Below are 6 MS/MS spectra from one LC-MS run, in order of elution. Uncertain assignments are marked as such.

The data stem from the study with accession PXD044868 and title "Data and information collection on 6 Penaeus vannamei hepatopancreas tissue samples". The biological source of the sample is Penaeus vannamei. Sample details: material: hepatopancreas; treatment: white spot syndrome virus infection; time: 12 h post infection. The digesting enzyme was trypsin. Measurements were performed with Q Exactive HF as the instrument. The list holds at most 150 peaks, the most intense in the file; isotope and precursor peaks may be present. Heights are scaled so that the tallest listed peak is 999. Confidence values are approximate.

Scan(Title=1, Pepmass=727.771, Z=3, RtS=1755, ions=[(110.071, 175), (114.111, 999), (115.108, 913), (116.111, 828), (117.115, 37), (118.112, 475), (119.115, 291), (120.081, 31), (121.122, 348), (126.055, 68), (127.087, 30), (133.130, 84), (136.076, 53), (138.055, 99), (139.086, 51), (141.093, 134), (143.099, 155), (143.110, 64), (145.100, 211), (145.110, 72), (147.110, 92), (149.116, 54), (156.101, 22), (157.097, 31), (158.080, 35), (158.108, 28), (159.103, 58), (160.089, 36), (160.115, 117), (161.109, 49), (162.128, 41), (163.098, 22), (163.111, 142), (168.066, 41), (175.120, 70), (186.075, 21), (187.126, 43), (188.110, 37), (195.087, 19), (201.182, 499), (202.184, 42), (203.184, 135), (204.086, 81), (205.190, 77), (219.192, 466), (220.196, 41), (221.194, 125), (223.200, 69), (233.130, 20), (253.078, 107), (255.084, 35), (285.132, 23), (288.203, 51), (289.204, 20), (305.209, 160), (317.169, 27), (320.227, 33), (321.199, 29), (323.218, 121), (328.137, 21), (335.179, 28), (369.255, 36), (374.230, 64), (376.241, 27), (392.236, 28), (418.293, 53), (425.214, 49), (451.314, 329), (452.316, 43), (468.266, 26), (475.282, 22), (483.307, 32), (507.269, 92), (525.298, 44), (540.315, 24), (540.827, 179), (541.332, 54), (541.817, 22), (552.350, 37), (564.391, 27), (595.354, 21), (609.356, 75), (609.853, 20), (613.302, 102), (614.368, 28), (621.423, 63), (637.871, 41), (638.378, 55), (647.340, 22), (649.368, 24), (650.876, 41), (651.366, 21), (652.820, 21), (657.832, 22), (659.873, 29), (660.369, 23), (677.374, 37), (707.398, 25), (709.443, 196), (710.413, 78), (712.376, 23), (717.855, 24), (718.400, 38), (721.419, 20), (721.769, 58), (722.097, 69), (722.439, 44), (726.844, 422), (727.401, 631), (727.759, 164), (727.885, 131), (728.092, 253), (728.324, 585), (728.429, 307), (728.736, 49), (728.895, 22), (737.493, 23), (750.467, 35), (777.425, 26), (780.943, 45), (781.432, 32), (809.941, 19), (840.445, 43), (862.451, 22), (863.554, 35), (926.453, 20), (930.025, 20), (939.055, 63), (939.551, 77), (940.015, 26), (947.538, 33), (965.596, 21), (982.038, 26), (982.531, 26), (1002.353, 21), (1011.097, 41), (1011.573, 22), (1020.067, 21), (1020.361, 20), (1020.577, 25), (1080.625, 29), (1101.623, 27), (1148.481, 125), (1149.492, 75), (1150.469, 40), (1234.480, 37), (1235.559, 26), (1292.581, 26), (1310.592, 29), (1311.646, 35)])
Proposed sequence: (+304.21)-K(+304.21)VEDHTLEGLK(+304.21)
Confidence: almost certain, 99%
PTMs: an iTRAQ 8-plex tag on the N-terminus, an iTRAQ 8-plex tag on K1 and an iTRAQ 8-plex tag on K11
Labelled peaks: 110.071 is Imm-H | 114.111 is tag reporter | 115.108 is tag reporter | 116.111 is tag reporter | 117.115 is tag reporter | 118.112 is tag reporter | 119.115 is tag reporter | 121.122 is tag reporter | 305.209 is tag ion | 369.255 is b1++ | 451.314 is y1+ | 452.316 is y1+ isotope | 483.307 is b3++ | 540.827 is b4++ | 541.332 is b4++ isotope | 564.391 is y2+ | 609.356 is b5++ | 609.853 is b5++ isotope | 621.423 is y3+ | 650.876 is b6-H2O++ | 651.366 is b6-NH3++ | 659.873 is b6++ | 660.369 is b6++ isotope | 721.769 is precursor-H2O+++ | 722.097 is precursor-H2O+++ isotope | 750.467 is y4+ | 780.943 is b8++ | 863.554 is y5+ | 1080.625 is b4+

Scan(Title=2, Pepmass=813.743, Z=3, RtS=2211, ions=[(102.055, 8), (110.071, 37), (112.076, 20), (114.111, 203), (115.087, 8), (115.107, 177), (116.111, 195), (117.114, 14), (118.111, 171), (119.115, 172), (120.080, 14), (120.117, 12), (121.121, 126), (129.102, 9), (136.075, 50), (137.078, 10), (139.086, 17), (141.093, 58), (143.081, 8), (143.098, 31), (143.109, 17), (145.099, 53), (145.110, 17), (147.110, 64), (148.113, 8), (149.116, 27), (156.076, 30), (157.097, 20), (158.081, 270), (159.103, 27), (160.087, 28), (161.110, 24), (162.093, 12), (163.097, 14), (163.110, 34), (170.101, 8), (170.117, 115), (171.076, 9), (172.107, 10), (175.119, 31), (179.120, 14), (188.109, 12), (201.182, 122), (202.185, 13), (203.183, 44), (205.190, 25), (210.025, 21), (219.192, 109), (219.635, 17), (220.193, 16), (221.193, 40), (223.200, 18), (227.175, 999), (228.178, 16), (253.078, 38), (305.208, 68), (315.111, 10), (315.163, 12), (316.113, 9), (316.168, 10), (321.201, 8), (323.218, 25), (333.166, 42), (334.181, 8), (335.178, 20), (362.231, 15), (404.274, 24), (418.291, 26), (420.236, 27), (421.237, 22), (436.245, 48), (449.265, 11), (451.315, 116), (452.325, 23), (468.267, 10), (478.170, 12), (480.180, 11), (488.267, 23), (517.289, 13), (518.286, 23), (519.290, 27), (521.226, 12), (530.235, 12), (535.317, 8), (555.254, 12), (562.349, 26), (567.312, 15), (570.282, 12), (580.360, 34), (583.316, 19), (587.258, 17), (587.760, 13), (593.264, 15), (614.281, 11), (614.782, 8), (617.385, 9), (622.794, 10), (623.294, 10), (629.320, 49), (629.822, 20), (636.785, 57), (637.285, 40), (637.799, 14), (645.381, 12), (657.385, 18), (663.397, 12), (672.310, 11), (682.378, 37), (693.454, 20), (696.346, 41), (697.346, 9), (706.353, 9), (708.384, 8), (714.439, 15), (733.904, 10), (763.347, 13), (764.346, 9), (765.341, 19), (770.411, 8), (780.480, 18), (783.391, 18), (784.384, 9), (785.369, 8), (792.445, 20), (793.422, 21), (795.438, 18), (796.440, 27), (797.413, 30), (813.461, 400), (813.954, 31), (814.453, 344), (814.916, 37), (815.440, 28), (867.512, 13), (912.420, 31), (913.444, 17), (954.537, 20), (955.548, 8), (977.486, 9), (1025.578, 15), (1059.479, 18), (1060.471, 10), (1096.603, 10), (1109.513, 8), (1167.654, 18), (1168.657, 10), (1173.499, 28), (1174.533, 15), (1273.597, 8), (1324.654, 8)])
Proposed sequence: (+304.21)-DFESEM(+15.99)NVAAASSSLEK(+304.21)
Confidence: highly likely, 90%
PTMs: an iTRAQ 8-plex tag on the N-terminus, oxidation on M6 and an iTRAQ 8-plex tag on K17
Labelled peaks: 102.055 is Imm-E | 114.111 is tag reporter | 115.107 is tag reporter | 116.111 is tag reporter | 117.114 is tag reporter | 118.111 is tag reporter | 119.115 is tag reporter | 120.117 is tag reporter | 121.121 is tag reporter | 420.236 is b1+ | 451.315 is y1+ | 562.349 is y2-H2O+ | 567.312 is b2+ | 580.360 is y2+ | 682.378 is y11-NH3++ | 693.454 is y3+ | 696.346 is b3+ | 697.346 is b3+ isotope | 780.480 is y4+ | 783.391 is b4+ | 867.512 is y5+ | 912.420 is b5+ | 954.537 is y6+ | 955.548 is y6+ isotope | 1025.578 is y7+ | 1059.479 is b6+ | 1096.603 is y8+ | 1109.513 is b7-CH4SO+ | 1167.654 is y9+ | 1168.657 is y9+ isotope | 1173.499 is b7+

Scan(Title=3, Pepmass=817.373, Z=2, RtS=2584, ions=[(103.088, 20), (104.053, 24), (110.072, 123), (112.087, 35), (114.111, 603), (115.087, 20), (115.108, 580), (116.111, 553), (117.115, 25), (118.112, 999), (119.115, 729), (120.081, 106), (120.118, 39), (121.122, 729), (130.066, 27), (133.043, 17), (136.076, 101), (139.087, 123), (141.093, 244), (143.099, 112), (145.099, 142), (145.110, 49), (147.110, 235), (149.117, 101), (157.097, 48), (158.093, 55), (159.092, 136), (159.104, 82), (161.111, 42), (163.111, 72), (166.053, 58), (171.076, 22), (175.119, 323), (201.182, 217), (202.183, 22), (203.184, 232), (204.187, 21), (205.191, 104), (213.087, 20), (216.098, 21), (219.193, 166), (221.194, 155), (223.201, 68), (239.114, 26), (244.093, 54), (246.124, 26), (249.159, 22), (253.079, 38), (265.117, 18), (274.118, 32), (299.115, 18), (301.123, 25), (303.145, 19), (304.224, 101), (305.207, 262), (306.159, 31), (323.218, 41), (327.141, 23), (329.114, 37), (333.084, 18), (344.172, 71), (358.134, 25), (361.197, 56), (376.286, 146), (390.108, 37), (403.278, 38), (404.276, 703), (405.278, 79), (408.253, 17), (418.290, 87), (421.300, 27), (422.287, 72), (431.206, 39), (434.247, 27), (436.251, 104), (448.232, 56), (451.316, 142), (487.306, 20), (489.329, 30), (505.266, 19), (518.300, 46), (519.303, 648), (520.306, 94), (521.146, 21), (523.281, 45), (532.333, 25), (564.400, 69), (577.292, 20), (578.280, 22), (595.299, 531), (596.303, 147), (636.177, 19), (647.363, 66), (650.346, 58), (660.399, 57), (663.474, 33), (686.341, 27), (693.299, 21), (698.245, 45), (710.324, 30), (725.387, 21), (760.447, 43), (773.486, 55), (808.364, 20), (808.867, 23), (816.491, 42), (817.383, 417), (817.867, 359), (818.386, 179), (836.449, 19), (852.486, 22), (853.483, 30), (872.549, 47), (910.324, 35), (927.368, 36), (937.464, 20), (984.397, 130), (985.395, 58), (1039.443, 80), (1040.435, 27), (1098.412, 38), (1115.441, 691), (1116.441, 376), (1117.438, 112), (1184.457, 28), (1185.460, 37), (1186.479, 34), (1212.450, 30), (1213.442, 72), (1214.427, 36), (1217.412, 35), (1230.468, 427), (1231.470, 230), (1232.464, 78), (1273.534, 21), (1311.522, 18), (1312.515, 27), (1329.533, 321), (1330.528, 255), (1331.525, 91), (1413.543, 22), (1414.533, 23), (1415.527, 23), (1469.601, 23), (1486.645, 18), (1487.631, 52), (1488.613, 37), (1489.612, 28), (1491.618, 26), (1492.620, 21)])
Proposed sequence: (+304.21)-VN(+0.98)MGGC(+57.02)DFSWR
Confidence: almost certain, 99%
PTMs: an iTRAQ 8-plex tag on the N-terminus, deamidation on N2 and carbamidomethylation on C6
Labelled peaks: 104.053 is Imm-M | 112.087 is Imm-R-NH3 | 114.111 is tag reporter | 115.108 is tag reporter | 116.111 is tag reporter | 117.115 is tag reporter | 118.112 is tag reporter | 119.115 is tag reporter | 120.118 is tag reporter | 121.122 is tag reporter | 133.043 is Imm-C(cam) | 158.093 is y1-NH3+ | 159.092 is Imm-W | 175.119 is y1+ | 246.124 is internal SW-CO | 274.118 is internal SW | 333.084 is internal GC(+57.02)D | 344.172 is y2-NH3+ | 361.197 is y2+ | 376.286 is a1+ | 390.108 is internal GGC(+57.02)D | 404.276 is b1+ | 405.278 is b1+ isotope | 431.206 is y3-NH3+ | 448.232 is y3+ | 519.303 is b2+ | 520.306 is b2+ isotope | 577.292 is y4-H2O+ | 578.280 is y4-NH3+ | 595.299 is y4+ | 596.303 is y4+ isotope | 650.346 is b3+ | 693.299 is y5-NH3+ | 710.324 is y5+ | 808.364 is precursor-H2O++ | 808.867 is precursor-NH3++ | 927.368 is y7+ | 984.397 is y8+ | 985.395 is y8+ isotope | 1039.443 is b7+ | 1098.412 is y9-NH3+ | 1115.441 is y9+ | 1116.441 is y9+ isotope | 1117.438 is y9+ 2nd isotope | 1212.450 is y10-H2O+ | 1213.442 is y10-NH3+ | 1230.468 is y10+ | 1231.470 is y10+ isotope | 1232.464 is y10+ 2nd isotope | 1273.534 is b9+

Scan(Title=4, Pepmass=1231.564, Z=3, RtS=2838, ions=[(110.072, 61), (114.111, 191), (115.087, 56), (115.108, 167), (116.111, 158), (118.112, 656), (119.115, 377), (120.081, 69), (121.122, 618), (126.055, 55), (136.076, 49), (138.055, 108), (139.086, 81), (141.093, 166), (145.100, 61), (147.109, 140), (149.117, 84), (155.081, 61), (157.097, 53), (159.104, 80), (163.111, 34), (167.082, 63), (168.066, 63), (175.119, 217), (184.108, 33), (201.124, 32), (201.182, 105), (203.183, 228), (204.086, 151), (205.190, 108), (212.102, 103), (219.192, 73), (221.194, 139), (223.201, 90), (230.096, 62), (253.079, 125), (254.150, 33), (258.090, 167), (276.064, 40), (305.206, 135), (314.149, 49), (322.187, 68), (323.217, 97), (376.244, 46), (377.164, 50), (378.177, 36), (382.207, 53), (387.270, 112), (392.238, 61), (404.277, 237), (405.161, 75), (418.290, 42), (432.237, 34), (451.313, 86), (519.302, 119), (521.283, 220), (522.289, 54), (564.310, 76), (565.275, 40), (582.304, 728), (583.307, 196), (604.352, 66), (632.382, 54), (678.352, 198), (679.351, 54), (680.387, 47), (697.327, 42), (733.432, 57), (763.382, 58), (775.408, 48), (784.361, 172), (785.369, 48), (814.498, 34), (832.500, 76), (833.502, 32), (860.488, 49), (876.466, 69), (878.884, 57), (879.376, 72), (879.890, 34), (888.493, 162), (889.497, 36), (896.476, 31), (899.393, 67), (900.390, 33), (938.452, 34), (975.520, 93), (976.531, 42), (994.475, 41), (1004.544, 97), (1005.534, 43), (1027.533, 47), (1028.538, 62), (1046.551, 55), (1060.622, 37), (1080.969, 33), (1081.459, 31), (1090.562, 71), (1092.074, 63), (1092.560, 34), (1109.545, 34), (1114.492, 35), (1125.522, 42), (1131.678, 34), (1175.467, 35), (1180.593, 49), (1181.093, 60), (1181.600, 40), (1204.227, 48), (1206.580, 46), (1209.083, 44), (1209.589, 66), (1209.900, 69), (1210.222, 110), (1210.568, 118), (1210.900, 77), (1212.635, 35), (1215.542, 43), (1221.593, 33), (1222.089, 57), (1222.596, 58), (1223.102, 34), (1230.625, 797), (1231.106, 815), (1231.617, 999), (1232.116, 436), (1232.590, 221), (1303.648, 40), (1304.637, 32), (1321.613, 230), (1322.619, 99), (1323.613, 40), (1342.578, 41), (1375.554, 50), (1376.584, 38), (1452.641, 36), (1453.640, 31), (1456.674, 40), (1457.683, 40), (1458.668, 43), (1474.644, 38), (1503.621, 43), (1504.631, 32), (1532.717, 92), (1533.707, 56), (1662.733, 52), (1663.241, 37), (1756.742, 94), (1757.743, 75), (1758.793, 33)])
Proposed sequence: (+304.21)-VC(+57.02)NPISAC(+57.02)DPNPC(+57.02)FPGVQC(+57.02)TNTN(+0.98)SDPYFR
Confidence: highly likely, 85%
PTMs: an iTRAQ 8-plex tag on the N-terminus, carbamidomethylation on C2, carbamidomethylation on C8, carbamidomethylation on C13, carbamidomethylation on C19 and deamidation on N23
Labelled peaks: 114.111 is tag reporter | 115.108 is tag reporter | 116.111 is tag reporter | 118.112 is tag reporter | 119.115 is tag reporter | 121.122 is tag reporter | 136.076 is Imm-Y | 175.119 is y1+ | 254.150 is internal PGV | 322.187 is y2+ | 382.207 is internal PGVQ | 404.277 is b1+ | 405.161 is internal PC(+57.02)F | 564.310 is b2+ | 565.275 is y4-NH3+ | 582.304 is y4+ | 583.307 is y4+ isotope | 678.352 is b3+ | 679.351 is b3+ isotope | 697.327 is y5+ | 775.408 is b4+ | 784.361 is y6+ | 785.369 is y6+ isotope | 878.884 is y15++ | 888.493 is b5+ | 889.497 is b5+ isotope | 899.393 is y7+ | 900.390 is y7+ isotope | 975.520 is b6+ | 976.531 is b6+ isotope | 1028.538 is b7-H2O+ | 1046.551 is b7+ | 1080.969 is y18++ | 1114.492 is y9+ | 1206.580 is b8+ | 1215.542 is y10+ | 1321.613 is b9+ | 1322.619 is b9+ isotope | 1323.613 is b9+ 2nd isotope | 1375.554 is y11+ | 1503.621 is y12+ | 1504.631 is y12+ isotope | 1532.717 is b11+ | 1756.742 is y15+ | 1757.743 is y15+ isotope

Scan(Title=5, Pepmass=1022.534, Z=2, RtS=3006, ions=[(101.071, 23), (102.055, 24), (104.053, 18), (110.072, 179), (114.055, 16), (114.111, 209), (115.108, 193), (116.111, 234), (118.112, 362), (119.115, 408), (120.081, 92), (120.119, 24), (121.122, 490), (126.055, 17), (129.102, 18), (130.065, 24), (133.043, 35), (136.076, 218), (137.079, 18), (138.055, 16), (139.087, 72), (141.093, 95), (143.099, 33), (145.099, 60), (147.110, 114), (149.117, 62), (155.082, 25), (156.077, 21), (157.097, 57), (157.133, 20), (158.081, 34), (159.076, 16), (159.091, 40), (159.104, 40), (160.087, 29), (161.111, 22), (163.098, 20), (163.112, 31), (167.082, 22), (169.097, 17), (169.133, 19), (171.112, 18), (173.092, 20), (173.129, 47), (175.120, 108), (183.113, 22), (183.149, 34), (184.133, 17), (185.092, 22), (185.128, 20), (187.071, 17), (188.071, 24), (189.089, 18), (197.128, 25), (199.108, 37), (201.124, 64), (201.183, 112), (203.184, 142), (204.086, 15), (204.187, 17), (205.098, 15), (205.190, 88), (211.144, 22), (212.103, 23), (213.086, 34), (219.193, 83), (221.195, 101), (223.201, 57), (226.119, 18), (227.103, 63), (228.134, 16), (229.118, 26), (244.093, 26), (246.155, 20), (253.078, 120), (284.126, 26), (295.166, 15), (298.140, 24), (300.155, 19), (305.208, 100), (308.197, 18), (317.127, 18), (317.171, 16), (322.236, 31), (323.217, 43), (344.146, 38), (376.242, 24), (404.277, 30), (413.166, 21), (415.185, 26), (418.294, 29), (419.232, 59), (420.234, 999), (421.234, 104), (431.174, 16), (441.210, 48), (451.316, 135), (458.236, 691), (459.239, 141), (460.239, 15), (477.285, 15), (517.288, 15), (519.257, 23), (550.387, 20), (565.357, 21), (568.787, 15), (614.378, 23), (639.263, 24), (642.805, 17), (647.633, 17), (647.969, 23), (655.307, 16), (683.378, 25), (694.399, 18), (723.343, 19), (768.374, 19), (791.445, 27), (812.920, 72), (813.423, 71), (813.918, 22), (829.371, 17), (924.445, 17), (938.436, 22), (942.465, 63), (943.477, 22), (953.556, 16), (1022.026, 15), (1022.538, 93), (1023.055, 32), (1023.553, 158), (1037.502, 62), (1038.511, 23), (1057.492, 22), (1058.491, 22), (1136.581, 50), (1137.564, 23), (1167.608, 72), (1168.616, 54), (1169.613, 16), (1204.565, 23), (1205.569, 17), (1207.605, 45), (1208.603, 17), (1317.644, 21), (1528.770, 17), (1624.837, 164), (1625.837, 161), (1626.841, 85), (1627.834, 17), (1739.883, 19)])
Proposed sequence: (+304.21)-DPPLLFDIQQDPGER
Confidence: almost certain, 99%
PTMs: an iTRAQ 8-plex tag on the N-terminus
Labelled peaks: 101.071 is Imm-Q | 102.055 is Imm-E | 114.111 is tag reporter | 115.108 is tag reporter | 116.111 is tag reporter | 118.112 is tag reporter | 119.115 is tag reporter | 120.119 is tag reporter | 121.122 is tag reporter | 175.120 is y1+ | 284.126 is internal PGE | 308.197 is internal PPL | 420.234 is b1+ | 421.234 is b1+ isotope | 441.210 is y4-NH3+ | 458.236 is y4+ | 459.239 is y4+ isotope | 460.239 is y4+ 2nd isotope | 517.288 is b2+ | 683.378 is internal PPLLFD | 812.920 is y14++ | 813.423 is y14++ isotope | 813.918 is y14++ 2nd isotope | 924.445 is y8-H2O+ | 942.465 is y8+ | 943.477 is y8+ isotope | 1022.538 is precursor++ | 1057.492 is y9+ | 1058.491 is y9+ isotope | 1204.565 is y10+ | 1205.569 is y10+ isotope | 1317.644 is y11+ | 1624.837 is y14+ | 1625.837 is y14+ isotope | 1626.841 is y14+ 2nd isotope | 1627.834 is y14+ 3rd isotope

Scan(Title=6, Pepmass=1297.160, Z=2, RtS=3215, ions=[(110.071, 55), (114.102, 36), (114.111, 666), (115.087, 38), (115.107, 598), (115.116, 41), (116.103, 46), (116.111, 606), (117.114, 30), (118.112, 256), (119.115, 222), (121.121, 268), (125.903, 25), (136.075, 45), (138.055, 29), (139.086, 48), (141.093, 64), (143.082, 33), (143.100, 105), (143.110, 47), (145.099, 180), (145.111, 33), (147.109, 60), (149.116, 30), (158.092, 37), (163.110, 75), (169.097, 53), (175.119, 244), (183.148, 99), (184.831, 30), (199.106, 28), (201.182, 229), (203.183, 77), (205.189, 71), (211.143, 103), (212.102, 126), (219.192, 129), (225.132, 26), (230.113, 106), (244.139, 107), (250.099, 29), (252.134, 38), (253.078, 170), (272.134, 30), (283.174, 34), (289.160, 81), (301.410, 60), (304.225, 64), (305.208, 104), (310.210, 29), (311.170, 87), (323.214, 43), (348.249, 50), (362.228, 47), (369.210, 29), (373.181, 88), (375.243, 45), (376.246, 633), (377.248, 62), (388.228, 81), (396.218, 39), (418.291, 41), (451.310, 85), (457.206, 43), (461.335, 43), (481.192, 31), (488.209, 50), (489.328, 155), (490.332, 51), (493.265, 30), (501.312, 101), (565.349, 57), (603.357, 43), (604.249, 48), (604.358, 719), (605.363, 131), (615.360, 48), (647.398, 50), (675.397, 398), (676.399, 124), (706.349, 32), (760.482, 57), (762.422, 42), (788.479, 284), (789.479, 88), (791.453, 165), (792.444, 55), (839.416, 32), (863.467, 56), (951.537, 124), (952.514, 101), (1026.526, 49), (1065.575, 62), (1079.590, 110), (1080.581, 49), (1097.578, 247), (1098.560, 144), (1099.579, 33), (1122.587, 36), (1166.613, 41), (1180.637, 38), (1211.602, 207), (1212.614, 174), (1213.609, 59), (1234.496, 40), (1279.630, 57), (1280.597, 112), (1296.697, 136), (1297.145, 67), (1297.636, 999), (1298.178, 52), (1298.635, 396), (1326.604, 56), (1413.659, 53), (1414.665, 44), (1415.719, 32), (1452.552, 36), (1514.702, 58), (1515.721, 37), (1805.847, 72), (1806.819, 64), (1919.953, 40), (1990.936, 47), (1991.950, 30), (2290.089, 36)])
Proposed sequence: (+304.21)-ALDALYQTSN(+0.98)NAYTFNIVNR
Confidence: more likely than not, 75%
Could also be: (+304.21)-ALDALYQTSNN(+0.98)AYTFNIVNR (less likely, 15%)
Labelled peaks under the best match: 114.102 is tag reporter | 114.111 is tag reporter | 115.107 is tag reporter | 115.116 is tag reporter | 116.103 is tag reporter | 116.111 is tag reporter | 117.114 is tag reporter | 118.112 is tag reporter | 119.115 is tag reporter | 121.121 is tag reporter | 136.075 is Imm-Y | 158.092 is y1-NH3+ | 175.119 is y1+ | 212.102 is internal QT-H2O | 230.113 is internal QT | 272.134 is y2-NH3+ | 289.160 is y2+ | 305.208 is tag ion | 348.249 is a1+ | 376.246 is b1+ | 377.248 is b1+ isotope | 388.228 is y3+ | 461.335 is a2+ | 489.328 is b2+ | 490.332 is b2+ isotope | 501.312 is y4+ | 604.358 is b3+ | 605.363 is b3+ isotope | 615.360 is y5+ | 647.398 is a4+ | 675.397 is b4+ | 676.399 is b4+ isotope | 760.482 is a5+ | 762.422 is y6+ | 788.479 is b5+ | 789.479 is b5+ isotope | 863.467 is y7+ | 951.537 is b6+ | 1026.526 is y8+ | 1079.590 is b7+ | 1097.578 is y9+ | 1180.637 is b8+ | 1211.602 is y10+ | 1212.614 is y10+ isotope | 1213.609 is y10+ 2nd isotope | 1413.659 is y12+ | 1414.665 is y12+ isotope | 1514.702 is y13+ | 1805.847 is y15+